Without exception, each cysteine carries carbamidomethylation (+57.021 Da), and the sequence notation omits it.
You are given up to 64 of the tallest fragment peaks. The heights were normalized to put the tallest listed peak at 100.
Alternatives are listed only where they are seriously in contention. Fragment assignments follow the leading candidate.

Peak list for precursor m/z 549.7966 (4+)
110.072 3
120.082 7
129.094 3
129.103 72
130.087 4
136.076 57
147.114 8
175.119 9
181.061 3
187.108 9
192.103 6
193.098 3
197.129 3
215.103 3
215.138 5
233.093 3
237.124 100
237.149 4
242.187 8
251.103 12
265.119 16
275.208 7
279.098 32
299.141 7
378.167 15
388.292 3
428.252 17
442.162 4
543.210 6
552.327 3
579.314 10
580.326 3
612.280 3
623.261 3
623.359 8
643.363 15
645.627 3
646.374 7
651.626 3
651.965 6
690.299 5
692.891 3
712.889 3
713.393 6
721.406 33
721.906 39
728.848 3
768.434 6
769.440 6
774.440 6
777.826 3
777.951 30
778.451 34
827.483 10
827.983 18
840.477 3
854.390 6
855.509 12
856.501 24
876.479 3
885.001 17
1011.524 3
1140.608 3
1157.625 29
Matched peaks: a2 = 237.124, y1-18 = 129.103, imm. Y = 136.076, y13^2 iso1 = 721.906, y14^2 iso1 = 778.451, y13^2 = 721.406, YD internal = 279.098, y14^2 = 777.951, y10 = 1157.625, y15^2 iso1 = 827.983, y16^2 = 885.001, b2 = 265.119, YDV internal = 378.167, y11^2 = 643.363, YD-28 internal = 251.103, y15^2 = 827.483, y10^2 = 579.314, DV-28 internal = 187.108, y1 = 147.114, LK internal = 242.187, y5 = 646.374, y2 = 275.208, y6 = 774.440, y14-17^2 = 769.440, b4 = 543.210, y1-17 = 130.087, YYD internal = 442.162, DV internal = 215.103, y10-17 = 1140.608, y3 = 388.292, y13-17^2 = 712.889, y16-17^2 = 876.479, y12^2 = 692.891
Putative IDs:
- TYYDVLGVKPNATQEELKK: secure, 99%
Mods: none | Formula: C99H158N24O32 | Theoretical neutral mass: 2195.1474 Da | Precursor error: +4.5 ppm | Intensity explained: 78% | Source protein: DnaJ homolog subfamily A member 1 (DNAJA1, P31689) | Position in protein: 6-24 | Protein's organism: Homo sapiens

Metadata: The material is from Homo sapiens. Fragmentation used: HCD.